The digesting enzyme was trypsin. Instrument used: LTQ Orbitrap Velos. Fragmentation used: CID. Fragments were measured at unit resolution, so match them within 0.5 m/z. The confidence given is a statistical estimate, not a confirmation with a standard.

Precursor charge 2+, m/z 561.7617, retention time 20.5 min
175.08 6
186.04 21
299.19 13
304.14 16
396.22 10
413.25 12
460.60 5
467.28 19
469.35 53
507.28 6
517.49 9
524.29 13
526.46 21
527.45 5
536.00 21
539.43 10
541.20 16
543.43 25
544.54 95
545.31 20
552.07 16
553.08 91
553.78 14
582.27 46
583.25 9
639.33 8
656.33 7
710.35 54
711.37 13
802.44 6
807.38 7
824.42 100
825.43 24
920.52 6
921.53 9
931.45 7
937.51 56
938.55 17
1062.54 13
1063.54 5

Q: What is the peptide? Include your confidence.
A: ANLNQDYER
Match confidence: near certain, 99%

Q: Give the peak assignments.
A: y6 = 824.42, parent-H2O 2+ = 553.08, y7 = 937.51, y5 = 710.35, y7 2+ = 469.35, y4 = 582.27, y6 13C = 825.43, y8 2+ = 526.46, b2 = 186.04, y3 = 467.28, y7 13C = 938.55, b5 = 541.20, y2 = 304.14, b3 = 299.19, y5 13C = 711.37, b5-NH3 = 524.29, b4 = 413.25, b4-NH3 = 396.22, y4 13C = 583.25, y8-H2O 2+ = 517.49, b6-NH3 = 639.33, b8-NH3 = 931.45, b6 = 656.33, y6-NH3 = 807.38, b7-NH3 = 802.44, y1 = 175.08

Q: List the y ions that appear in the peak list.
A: y1, y2, y3, y4, y5, y6, y7 and y8.

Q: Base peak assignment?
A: m/z 824.42 is assigned as y6, that is, the last 6 residues (NQDYER), charge 1+.